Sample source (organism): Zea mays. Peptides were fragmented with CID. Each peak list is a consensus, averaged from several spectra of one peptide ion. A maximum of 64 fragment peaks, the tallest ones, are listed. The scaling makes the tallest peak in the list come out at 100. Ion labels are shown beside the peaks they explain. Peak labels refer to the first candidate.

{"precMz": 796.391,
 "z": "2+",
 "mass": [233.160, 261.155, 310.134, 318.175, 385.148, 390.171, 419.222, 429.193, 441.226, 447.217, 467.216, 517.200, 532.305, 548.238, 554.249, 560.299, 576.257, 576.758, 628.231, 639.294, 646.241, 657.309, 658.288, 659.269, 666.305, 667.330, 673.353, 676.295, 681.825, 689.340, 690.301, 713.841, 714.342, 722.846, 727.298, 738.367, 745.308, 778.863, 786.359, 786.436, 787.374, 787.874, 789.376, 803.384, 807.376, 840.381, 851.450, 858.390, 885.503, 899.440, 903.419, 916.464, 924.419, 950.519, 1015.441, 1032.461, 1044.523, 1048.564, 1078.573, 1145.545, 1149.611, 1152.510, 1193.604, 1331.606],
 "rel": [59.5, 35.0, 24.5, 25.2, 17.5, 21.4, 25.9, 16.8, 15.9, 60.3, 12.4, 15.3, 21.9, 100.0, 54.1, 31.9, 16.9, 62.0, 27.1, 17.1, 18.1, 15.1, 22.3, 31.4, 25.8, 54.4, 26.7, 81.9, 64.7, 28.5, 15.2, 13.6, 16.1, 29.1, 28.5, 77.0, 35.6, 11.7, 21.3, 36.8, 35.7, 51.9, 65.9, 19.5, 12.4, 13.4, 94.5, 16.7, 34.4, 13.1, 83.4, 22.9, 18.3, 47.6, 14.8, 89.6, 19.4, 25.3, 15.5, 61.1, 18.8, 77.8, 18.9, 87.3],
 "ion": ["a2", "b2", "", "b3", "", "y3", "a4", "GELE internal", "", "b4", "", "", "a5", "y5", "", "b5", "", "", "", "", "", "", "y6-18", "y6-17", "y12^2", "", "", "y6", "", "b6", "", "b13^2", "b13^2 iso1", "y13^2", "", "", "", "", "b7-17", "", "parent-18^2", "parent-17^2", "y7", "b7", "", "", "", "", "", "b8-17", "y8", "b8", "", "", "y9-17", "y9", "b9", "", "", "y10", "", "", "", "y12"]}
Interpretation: FIGELENLQGTHSF (very strong, 99%)
PTMs: none
Formula: C72H106N18O23
Calculated mass: 1590.7678 Da
Share of listed intensity explained: 54%
Cleavages seen: 11 of 13